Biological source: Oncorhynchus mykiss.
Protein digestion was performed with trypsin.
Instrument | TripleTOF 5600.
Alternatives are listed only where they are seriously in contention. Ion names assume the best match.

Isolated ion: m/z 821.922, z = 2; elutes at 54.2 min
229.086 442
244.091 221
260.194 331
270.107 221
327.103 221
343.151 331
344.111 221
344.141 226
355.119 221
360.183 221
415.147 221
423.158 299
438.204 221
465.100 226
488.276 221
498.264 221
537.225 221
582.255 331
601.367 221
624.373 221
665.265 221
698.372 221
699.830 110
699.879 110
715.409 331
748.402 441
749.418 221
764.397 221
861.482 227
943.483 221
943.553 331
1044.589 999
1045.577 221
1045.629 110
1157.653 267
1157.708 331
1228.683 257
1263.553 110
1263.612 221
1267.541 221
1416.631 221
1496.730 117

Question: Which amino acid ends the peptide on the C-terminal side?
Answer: K = lysine.

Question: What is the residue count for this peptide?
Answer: Residues: 15.

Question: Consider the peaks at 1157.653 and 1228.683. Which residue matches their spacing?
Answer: Peak-to-peak difference 71.030; matches alanine (A), residue mass 71.037.

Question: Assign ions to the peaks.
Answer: 260.194 [y2], 582.255 [b6-NH3], 715.409 [y6], 1157.653 [y10], 1228.683 [y11], 488.276 [y4], 601.367 [y5], 698.372 [y6-NH3], 1496.730 [b14]

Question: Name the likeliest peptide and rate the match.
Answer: NNDAALTEVNLNNIK
Probability: 0.99

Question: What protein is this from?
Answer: Tropomodulin (A0A8K9WXH8), residues 191 to 205 (other genes whose proteins hold it: 10).

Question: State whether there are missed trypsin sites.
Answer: Zero missed sites.

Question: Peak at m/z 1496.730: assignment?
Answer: The signal at m/z 1496.730 corresponds to b14, namely the first 14 residues (NNDAALTEVNLNNI), charge 1+.

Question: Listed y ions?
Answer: y2, y4, y5, y6, y10 and y11.